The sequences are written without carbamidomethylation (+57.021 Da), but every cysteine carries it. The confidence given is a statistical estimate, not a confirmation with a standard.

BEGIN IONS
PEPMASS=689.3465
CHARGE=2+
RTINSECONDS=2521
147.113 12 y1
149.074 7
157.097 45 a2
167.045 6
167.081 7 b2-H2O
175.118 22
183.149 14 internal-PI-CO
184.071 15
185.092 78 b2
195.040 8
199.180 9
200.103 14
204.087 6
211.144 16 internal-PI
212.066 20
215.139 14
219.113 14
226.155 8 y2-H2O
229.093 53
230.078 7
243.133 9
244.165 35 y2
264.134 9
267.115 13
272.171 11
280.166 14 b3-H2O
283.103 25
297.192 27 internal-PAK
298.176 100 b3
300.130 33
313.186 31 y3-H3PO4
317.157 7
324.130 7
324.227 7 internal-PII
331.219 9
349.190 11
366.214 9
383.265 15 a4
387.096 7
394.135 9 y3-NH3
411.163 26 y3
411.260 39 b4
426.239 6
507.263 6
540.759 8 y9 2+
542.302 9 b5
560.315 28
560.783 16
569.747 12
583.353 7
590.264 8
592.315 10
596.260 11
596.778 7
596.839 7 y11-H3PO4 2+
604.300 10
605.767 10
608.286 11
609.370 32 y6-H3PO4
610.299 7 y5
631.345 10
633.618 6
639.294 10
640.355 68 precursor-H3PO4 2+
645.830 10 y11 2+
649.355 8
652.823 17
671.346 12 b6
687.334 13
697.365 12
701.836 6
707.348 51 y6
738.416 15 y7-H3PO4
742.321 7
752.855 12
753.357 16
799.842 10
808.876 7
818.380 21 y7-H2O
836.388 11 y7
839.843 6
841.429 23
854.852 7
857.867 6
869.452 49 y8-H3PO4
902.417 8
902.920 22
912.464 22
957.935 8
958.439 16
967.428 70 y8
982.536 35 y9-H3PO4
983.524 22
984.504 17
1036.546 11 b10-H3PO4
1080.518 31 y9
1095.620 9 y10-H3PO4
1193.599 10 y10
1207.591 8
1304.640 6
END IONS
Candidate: SPIIMEPAKS[Phospho]PK - 0.99
Formula: C58H101N14O20PS; Theoretical neutral mass: 1376.6775 Da; Intensity explained: 54%; Bond coverage: 10 of 11; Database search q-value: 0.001; Observed mass: 1376.678 Da; Stretches of unproven order: A8-K9

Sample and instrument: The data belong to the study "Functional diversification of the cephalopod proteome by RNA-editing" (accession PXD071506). Species in the dataset: Homo sapiens and Doryteuthis pealeii. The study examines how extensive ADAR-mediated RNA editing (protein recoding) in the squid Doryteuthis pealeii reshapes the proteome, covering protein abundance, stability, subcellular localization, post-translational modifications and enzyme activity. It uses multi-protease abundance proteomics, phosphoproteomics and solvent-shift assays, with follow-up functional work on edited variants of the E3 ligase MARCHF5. Enzyme used for proteolysis: trypsin. Note that the data were acquired on Orbitrap Exploris 480 with HCD fragmentation.